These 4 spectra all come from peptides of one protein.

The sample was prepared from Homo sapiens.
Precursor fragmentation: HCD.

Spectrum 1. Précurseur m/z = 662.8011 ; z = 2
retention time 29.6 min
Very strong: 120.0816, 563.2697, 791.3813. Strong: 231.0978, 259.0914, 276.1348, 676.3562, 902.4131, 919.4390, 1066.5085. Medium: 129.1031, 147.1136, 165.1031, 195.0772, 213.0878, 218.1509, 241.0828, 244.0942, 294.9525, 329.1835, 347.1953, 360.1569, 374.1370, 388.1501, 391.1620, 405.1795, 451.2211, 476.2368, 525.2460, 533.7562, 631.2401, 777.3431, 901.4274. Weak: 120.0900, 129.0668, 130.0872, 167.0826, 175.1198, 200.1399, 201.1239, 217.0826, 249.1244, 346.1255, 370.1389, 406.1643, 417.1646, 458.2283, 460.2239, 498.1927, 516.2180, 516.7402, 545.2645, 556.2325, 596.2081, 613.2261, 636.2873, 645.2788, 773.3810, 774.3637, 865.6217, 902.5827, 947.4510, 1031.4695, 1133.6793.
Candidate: EEFQDISEEAK (prob. 99%)
Identified fragments: 120.08 = imm(F), 129.10 = y1-H2O, 130.09 = y1-NH3, 147.11 = y1, 200.14 = y2-H2O, 201.12 = y2-NH3, 217.08 = int(SE), 218.15 = y2, 231.10 = a2, 241.08 = b2-H2O, 244.09 = int(QD), 259.09 = b2, 276.13 = int(FQ), 329.18 = y3-H2O, 346.13 = int(SEE), 347.20 = y3, 388.15 = b3-H2O, 391.16 = int(FQD), 405.18 = int(EFQ), 406.16 = b3, 417.16 = int(SEEA), 451.22 = y8-H2O++, 458.23 = y4-H2O, 460.22 = y8++, 476.24 = y4, 525.25 = y9-NH3++, 533.76 = y9++, 545.26 = y5-H2O, 563.27 = y5, 631.24 = b5-H2O, 676.36 = y6, 791.38 = y7, 901.43 = y8-H2O, 902.41 = y8-NH3, 919.44 = y8, 1066.51 = y9

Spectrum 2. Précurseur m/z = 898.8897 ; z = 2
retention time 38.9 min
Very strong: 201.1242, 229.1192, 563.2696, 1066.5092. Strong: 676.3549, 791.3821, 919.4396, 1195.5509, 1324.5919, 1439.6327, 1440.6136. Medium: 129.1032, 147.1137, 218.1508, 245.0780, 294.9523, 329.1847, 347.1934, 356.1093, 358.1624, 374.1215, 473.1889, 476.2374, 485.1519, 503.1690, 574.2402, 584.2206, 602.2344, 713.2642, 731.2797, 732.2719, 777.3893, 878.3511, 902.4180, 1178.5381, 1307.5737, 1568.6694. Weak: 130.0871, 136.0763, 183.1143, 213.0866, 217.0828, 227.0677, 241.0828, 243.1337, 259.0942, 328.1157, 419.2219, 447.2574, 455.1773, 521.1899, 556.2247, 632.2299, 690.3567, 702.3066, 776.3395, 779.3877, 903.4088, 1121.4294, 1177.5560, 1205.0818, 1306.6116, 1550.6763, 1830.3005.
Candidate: DLEDEEFQDISEEAK (prob. 99%)
Identified fragments: 129.10 = y1-H2O, 130.09 = y1-NH3, 147.11 = y1, 201.12 = a2, 217.08 = int(SE), 218.15 = y2, 227.07 = int(ED-H2O), 229.12 = b2, 241.08 = int(EE-H2O), 243.13 = int(LE), 245.08 = int(ED), 259.09 = int(EE), 329.18 = y3-H2O, 347.19 = y3, 356.11 = int(EDE-H2O), 358.16 = b3, 374.12 = int(EDE), 455.18 = b4-H2O, 473.19 = b4, 476.24 = y4, 521.19 = int(DEEF), 563.27 = y5, 574.24 = a5, 584.22 = b5-H2O, 602.23 = b5, 676.35 = y6, 713.26 = b6-H2O, 731.28 = b6, 791.38 = y7, 878.35 = b7, 902.42 = y8-NH3, 919.44 = y8, 1066.51 = y9, 1121.43 = b9, 1178.54 = y10-NH3, 1195.55 = y10, 1307.57 = y11-NH3, 1324.59 = y11, 1439.63 = y12, 1568.67 = y13

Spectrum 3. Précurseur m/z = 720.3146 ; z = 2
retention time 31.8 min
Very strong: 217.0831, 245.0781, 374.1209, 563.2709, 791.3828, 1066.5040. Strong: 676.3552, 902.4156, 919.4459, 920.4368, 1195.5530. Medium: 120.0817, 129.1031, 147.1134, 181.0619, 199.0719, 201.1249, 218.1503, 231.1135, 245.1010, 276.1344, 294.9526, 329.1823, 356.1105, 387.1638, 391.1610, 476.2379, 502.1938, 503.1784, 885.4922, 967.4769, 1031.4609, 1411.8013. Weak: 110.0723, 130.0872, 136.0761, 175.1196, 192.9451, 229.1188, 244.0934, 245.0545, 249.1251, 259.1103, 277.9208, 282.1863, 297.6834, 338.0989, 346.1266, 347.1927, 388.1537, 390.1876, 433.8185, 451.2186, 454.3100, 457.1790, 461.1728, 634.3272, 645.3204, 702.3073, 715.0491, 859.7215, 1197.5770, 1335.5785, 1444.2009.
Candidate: DEEFQDISEEAK (prob. 99%)
Identified fragments: 120.08 = imm(F), 129.10 = y1-H2O, 130.09 = y1-NH3, 147.11 = y1, 201.12 = y2-NH3, 217.08 = a2, 218.15 = y2, 229.12 = int(DI), 244.09 = int(QD), 245.08 = b2, 276.13 = int(FQ), 329.18 = y3-H2O, 346.13 = a3, 347.19 = y3, 356.11 = b3-H2O, 374.12 = b3, 391.16 = int(FQD), 451.22 = y8-H2O++, 476.24 = y4, 503.18 = b4-H2O, 563.27 = y5, 676.36 = y6, 791.38 = y7, 902.42 = y8-NH3, 919.45 = y8, 1066.50 = y9, 1195.55 = y10

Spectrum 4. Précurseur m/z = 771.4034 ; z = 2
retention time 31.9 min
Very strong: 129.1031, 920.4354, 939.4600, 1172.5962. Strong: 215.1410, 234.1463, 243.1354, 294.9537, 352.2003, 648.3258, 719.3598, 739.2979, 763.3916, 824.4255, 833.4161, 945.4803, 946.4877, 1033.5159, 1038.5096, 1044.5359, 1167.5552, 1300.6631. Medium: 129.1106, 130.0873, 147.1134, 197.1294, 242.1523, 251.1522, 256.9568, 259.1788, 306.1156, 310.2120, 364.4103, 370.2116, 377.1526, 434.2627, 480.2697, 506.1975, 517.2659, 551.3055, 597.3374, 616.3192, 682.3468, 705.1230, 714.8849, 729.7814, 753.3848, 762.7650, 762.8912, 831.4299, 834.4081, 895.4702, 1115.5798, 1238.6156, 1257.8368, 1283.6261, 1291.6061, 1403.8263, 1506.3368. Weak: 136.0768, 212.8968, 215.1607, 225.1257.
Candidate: [Acetyl]-AKQGAVNSFYTVSK (prob. 99%)
Identified fragments: 129.10 = y1-H2O, 130.09 = y1-NH3, 136.08 = imm(Y), 147.11 = y1, 225.13 = b2-NH3, 234.15 = y2, 242.15 = b2, 352.20 = b3-H2O, 370.21 = b3, 434.26 = y4, 597.34 = b6, 714.88 = y13++, 762.89 = precursor-NH3++, 763.39 = precursor-NH3++ iso1, 831.43 = y7, 945.48 = b9, 946.49 = b9 iso1, 1044.54 = y9, 1115.58 = y10, 1172.60 = y11, 1283.63 = y12-NH3, 1300.66 = y12

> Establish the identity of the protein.
Myosin light chain kinase family member 4 (MYLK4, Q86YV6).

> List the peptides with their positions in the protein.
AKQGAVNSFYTVSK (95-108), DLEDEEFQDISEEAK (321-335), DEEFQDISEEAK (324-335), EEFQDISEEAK (325-335).

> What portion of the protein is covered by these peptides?
Covered: 29 of 388 residues = 7%.